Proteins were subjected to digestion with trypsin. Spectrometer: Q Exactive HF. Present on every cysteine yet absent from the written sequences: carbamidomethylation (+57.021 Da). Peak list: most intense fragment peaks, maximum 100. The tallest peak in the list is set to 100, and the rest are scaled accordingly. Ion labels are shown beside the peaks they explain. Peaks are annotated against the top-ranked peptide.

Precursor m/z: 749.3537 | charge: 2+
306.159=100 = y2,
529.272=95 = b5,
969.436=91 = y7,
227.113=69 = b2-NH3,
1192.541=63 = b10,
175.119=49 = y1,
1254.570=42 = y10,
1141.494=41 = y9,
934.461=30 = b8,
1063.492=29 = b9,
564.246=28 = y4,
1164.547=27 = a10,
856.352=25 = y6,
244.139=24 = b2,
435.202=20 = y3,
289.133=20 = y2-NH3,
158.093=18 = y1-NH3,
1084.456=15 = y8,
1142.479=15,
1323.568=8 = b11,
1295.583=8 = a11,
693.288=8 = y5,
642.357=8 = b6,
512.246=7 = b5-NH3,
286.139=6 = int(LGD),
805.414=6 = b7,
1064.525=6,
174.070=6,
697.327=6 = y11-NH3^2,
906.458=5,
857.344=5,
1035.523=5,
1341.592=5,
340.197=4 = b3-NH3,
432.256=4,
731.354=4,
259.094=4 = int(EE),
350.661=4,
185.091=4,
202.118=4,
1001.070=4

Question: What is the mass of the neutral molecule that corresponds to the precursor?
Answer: 1496.693 Da = 2 × (m/z − 1.00728).

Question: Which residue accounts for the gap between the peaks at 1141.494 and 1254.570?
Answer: The spacing comes out at 113.076. That corresponds to leucine or isoleucine (L/I), residue mass 113.084.

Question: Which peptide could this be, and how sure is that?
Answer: SRLGDLYEEEMR
Probability correct: 99%

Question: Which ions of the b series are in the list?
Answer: b2, b5, b6, b7, b8, b9, b10 and b11.